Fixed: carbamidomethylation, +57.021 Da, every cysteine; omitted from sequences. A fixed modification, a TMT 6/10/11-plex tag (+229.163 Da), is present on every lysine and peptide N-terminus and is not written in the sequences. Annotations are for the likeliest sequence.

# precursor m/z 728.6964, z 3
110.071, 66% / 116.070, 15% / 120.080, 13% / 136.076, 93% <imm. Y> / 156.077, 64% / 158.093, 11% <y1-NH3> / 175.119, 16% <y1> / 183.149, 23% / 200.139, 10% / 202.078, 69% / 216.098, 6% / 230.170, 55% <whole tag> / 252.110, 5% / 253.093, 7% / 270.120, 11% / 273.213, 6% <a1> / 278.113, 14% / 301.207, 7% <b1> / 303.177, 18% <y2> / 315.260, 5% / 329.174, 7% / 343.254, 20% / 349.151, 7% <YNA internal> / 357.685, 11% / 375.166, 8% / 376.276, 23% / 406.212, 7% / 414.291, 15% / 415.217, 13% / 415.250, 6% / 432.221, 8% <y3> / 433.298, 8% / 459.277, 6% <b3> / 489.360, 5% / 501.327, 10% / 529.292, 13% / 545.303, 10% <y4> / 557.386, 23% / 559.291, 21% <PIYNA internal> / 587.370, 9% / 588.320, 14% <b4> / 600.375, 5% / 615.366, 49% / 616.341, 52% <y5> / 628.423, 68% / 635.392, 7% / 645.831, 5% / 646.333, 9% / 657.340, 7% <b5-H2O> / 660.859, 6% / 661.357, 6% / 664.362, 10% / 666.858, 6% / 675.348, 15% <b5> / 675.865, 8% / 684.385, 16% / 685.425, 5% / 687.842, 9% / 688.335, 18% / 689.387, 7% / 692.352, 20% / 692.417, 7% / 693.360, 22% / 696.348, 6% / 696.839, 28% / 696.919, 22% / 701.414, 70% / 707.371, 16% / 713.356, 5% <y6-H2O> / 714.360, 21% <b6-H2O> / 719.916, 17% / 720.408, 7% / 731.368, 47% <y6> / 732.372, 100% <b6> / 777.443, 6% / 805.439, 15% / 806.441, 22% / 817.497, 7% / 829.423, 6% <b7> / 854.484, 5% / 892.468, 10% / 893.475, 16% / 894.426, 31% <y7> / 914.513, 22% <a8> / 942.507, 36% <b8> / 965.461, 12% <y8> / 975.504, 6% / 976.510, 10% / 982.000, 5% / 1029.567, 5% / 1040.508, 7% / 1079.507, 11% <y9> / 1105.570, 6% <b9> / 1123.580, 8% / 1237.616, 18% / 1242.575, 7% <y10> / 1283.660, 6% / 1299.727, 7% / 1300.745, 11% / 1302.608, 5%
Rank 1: AGTESGPIYNAYN[+0.9840]AIEQR 0.99
PTMs: deamidation on N13
Calculated monoisotopic mass: 2183.0698 Da
Explained intensity: 37%
Bonds covered: 16 of 17
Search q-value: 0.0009
Protein: TonB-dependent receptor (EU348_15455, A0A411DQA8)
Measured neutral mass: 2183.067 Da
Order not fixed by the main ion series: G2-T3

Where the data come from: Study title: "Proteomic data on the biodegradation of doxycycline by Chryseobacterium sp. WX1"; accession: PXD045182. Taxon: Chryseobacterium sp. P567. The sample: strain: WX1; material: cells; time: 24 h; medium: doxycycline degradation medium. Digestion protease: trypsin. Acquisition: HCD on Orbitrap Exploris 480.